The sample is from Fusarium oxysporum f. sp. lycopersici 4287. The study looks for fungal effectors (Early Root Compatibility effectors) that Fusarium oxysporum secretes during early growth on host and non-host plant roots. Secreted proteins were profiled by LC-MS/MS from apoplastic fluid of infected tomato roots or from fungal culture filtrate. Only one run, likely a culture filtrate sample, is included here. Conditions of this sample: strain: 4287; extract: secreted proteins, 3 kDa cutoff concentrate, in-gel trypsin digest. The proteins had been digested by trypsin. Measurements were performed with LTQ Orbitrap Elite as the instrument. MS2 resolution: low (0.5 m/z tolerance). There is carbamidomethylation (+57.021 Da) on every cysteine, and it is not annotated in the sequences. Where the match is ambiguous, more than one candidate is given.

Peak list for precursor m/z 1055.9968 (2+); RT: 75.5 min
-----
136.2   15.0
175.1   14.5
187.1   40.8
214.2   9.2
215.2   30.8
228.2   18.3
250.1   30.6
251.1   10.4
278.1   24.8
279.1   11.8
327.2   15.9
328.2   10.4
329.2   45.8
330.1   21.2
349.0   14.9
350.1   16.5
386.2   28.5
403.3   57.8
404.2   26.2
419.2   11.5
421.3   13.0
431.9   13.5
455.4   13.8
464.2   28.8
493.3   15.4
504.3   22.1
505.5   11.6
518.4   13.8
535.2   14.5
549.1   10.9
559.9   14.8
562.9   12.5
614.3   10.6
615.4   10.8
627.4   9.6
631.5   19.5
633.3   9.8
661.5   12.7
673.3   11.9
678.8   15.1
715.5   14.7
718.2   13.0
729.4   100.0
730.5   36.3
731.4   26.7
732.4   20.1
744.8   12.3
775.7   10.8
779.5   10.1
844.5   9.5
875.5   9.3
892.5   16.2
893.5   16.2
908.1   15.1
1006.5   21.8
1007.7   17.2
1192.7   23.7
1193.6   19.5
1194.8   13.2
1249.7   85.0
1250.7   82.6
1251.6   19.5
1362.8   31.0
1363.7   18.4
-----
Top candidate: TLNYADALGGENYPQTPMR, 0.99
Formula: C91H139N25O31S | Monoisotopic mass: 2109.9790 Da | Mass error: +0.0 ppm | From protein: Crh-like protein (FOXG_11947, A0A0J9VMF0) | Residues: 185-203 | Measured neutral mass: 2109.979 Da
Fragment matches:
| m/z | ion |
|---|---|
| 175.1 | y1 |
| 403.3 | y3 |
| 504.3 | y4 |
| 729.4 | y6 |
| 892.5 | y7 |
| 1006.5 | y8 |
| 1192.7 | y10 |
| 1249.7 | y11 |
| 1362.8 | y12 |
| 215.2 | b2 |
| 329.2 | b3 |
| 386.2 | y3-17 |
| 875.5 | y7-17 |
| 844.5 | b8-18 |
| 187.1 | a2 |
| 464.2 | a4 |
| 136.2 | immonium Y |
| 730.5 | y6 isotope |
| 1007.7 | y8 isotope |
| 1193.6 | y10 isotope |
| 1250.7 | y11 isotope |
| 1363.7 | y12 isotope |